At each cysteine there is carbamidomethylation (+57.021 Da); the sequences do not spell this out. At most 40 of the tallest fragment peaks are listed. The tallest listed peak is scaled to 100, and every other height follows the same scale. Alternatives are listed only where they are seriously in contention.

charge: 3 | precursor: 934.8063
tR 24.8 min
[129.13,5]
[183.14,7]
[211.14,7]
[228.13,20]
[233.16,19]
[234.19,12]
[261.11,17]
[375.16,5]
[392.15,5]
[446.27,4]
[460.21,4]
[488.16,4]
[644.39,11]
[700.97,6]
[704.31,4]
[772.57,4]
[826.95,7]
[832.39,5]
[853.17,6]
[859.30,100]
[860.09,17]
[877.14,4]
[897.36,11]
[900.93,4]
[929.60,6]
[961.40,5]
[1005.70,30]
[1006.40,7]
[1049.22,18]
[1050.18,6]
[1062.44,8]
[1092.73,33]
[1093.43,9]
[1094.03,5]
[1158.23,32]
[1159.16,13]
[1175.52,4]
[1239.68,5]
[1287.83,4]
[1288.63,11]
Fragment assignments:
y4	446.27
y6 +EE	704.31
y7 +K	832.39
y8 +E	961.40
y9 +T	1062.44
y10 +L	1175.52
y11 +I	1288.63
y15++	877.14
y17++ +PC	1005.70
y18++ +S	1049.22
y19++ +S	1092.73
y20++ +M	1158.23
y20+++	772.57
y21++ +Y	1239.68
y21+++	826.95
y22+++ +P	859.30
y23+++ +N	897.36
b2 +IN	228.13
b4 +PY	488.16
y1-H2O	129.13
b2-NH3	211.14
a4	460.21
Match: INPYMSSPCHVEVILTEKEELVSK, confident, 99%
Mods: only the fixed ones
Formula: C123H200N30O40S2
Precursor error: -0.3 ppm
Matched intensity: 67%
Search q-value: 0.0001
Measured neutral mass: 2801.397 Da
Order not fixed by the main ion series: P8-C9, H10-V13, L21-K24

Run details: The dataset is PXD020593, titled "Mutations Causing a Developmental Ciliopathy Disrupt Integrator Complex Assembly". Species in the dataset: Drosophila melanogaster and Homo sapiens. Recorded for this sample: strain: S2. Proteins were cut into peptides with trypsin. Acquisition instrument: Orbitrap Fusion. Expect fragment mass errors of up to 0.5 m/z.